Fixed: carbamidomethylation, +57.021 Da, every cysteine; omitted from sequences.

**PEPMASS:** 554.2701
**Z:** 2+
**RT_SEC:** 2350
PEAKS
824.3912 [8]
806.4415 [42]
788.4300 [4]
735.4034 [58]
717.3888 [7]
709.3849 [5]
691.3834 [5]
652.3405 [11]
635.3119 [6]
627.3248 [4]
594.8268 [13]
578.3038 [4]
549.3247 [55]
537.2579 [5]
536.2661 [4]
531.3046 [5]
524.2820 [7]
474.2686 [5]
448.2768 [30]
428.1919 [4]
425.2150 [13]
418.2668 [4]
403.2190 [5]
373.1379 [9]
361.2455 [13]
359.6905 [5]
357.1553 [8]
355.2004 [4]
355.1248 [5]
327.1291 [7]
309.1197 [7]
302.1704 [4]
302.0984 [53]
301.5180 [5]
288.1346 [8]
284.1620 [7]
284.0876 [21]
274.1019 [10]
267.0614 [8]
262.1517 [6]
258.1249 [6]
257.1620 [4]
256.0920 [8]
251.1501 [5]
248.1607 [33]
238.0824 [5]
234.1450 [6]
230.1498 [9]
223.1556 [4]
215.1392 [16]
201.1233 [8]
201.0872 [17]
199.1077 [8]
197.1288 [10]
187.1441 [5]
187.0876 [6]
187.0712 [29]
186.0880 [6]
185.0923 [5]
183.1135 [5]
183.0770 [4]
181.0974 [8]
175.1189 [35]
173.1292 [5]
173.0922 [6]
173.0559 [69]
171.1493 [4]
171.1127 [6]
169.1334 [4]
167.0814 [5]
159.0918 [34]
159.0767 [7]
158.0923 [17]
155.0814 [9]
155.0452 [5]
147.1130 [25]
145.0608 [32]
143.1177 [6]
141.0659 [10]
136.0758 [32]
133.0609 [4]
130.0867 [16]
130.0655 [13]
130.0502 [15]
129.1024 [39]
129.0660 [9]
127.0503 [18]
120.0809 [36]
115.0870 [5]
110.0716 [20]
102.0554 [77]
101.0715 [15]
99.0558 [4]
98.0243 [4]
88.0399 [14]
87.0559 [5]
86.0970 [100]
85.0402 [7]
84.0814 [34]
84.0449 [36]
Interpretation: DGEAWTSLTK
Est. probability: 99%
Molecular formula: C48H74N12O18
Precursor mass error: +1.1 ppm
Share of listed intensity explained: 66%
Bonds covered: 8 of 9
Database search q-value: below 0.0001
Protein: Penicillin-binding transpeptidase domain-containing protein (OGH68_18770, A0ABY6I9C5)
Protein positions: 189-198
Observed mass: 1106.526 Da
Order not shown by the fragments: D1-G2
Ion assignments: 147.1130 (y1+); 248.1607 (y2+); 361.2455 (y3+); 448.2768 (y4+); 549.3247 (y5+); 735.4034 (y6+); 806.4415 (y7+); 173.0559 (b2+); 302.0984 (b3+); 373.1379 (b4+); 129.1024 (y1-H2O+); 130.0867 (y1-NH3+); 230.1498 (y2-H2O+); 717.3888 (y6-H2O+); 359.6905 (y6-NH3++); 788.4300 (y7-H2O+); 155.0452 (b2-H2O+); 284.0876 (b3-H2O+); 355.1248 (b4-H2O+); 88.0399 (a1+); 145.0608 (a2+); 274.1019 (a3+); 159.0767 (internal GE-CO); 173.0922 (internal EA-CO); 173.1292 (internal SL-CO); 183.0770 (internal EA-H2O); 183.1135 (internal SL-H2O); 187.0712 (internal GE); 187.1441 (internal LT-CO); 197.1288 (internal LT-H2O); 201.0872 (internal EA); 201.1233 (internal SL); 215.1392 (internal LT); 258.1249 (internal AW); 284.1620 (internal TSL-H2O); 288.1346 (internal WT); 302.1704 (internal TSL); 403.2190 (internal TSLT); 84.0449 (E-H2O immonium); 84.0814 (K-NH3 immonium); 86.0970 (L/I immonium); 102.0554 (E immonium); 159.0918 (W immonium)

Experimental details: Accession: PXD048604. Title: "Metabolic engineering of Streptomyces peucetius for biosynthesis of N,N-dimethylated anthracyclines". Taxon: Streptomyces peucetius subsp. caesius. The digestion used trypsin. Mass spectrometer Q Exactive HF, fragmentation HCD.